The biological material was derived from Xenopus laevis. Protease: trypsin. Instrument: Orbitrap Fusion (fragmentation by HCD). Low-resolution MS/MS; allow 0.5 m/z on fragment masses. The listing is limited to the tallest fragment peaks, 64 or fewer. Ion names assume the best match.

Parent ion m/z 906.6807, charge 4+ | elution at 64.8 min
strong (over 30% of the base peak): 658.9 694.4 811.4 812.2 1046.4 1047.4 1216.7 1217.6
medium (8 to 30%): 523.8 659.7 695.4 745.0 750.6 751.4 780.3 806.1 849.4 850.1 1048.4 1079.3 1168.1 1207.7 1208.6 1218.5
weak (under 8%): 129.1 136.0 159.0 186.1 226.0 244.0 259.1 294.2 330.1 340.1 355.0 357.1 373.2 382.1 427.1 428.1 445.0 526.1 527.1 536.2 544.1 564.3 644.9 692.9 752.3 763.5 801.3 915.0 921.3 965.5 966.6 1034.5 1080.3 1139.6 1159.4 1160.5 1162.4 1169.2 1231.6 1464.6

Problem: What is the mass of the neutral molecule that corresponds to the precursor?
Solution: The m/z less the proton mass (1.00728), all multiplied by 4, is 3622.694 Da.

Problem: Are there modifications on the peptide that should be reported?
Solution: Modifications to report: none.

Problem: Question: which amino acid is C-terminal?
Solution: The residue is lysine (K).

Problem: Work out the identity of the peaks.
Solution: 294.2 y2 +FK | 536.2 y4 +NK | 763.5 y7 +GLG | 1464.6 y13 | 915.0 y16 2+ +NLH | 965.5 y17 2+ +T | 1139.6 y20 2+ +GQY | 1168.1 y21 2+ +G | 1216.7 y22 2+ +P | 811.4 y22 3+ | 849.4 y23 3+ +I | 259.1 b3 +SGN | 330.1 b4 +A | 445.0 b5 +D | 544.1 b6 +V | 1079.3 b10 | 129.1 y1-H2O | 1207.7 y22-H2O 2+ | 427.1 b5-H2O | 527.1 b6-NH3 | 136.0 Y immonium | 1080.3 b10 iso1

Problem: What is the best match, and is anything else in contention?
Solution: SGNADVYENEIPGGQYTNLHFQAHSMGLGNKFK
Match confidence: 99%

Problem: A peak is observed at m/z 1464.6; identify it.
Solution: The peak at m/z 1464.6 comes from y13, that is, the last 13 residues (FQAHSMGLGNKFK), charge 1+.

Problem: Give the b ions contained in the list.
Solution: b3, b4, b5, b6 and b10.